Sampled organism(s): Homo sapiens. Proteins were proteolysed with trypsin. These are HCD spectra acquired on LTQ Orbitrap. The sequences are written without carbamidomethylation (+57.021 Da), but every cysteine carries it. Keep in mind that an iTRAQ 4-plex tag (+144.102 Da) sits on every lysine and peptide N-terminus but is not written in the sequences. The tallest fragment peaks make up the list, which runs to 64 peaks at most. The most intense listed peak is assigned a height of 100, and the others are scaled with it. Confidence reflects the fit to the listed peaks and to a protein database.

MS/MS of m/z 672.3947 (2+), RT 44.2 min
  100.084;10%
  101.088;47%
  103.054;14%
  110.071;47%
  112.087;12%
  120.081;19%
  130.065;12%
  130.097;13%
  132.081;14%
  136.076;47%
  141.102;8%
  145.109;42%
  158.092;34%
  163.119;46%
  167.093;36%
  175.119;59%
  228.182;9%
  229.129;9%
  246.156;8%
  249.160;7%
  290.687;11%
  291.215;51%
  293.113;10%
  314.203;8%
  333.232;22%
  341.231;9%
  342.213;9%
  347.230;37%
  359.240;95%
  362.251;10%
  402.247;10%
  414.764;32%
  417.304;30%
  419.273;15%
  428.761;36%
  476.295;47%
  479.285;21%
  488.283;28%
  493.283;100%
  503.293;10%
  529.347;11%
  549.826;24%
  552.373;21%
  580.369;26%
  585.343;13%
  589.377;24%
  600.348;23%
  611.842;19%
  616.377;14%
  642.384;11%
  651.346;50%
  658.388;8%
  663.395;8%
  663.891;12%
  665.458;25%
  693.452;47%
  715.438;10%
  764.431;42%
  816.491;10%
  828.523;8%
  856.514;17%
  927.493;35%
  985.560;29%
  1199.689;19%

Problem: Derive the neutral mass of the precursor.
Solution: By the relation M = (m/z − 1.00728) × 2, M is 1342.775 Da.

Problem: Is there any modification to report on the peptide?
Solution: No, none.

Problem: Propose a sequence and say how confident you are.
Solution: KYLYEIAR (confident)

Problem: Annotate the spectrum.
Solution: imm R-17 = 112.087, imm Y = 136.076, tag ion = 145.109, y1-17 = 158.092, y1 = 175.119, y2-17 = 229.129, y2 = 246.156, internal YE = 293.113, y3-18 = 341.231, y3-17 = 342.213, y3 = 359.240, b1 = 417.304, b4^2+ = 428.761, y4 = 488.283, b5^2+ = 493.283, b6^2+ = 549.826, a2 = 552.373, b2 = 580.369, b7^2+ = 585.343, y5 = 651.346, p-18^2+ = 663.395, p-17^2+ = 663.891, a3 = 665.458, b3 = 693.452, y6 = 764.431, a4 = 828.523, b4 = 856.514, y7 = 927.493, b5 = 985.560

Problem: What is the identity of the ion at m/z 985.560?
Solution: m/z 985.560 is identified as b5, representing the first 5 residues (KYLYE), charge 1+.

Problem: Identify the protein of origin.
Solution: Albumin (ALB, P02768), residues 161 to 168 (other genes whose proteins hold it: 1).

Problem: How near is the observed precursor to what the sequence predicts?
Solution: m/z calculated: 672.3999. Resulting error: -7.7 ppm.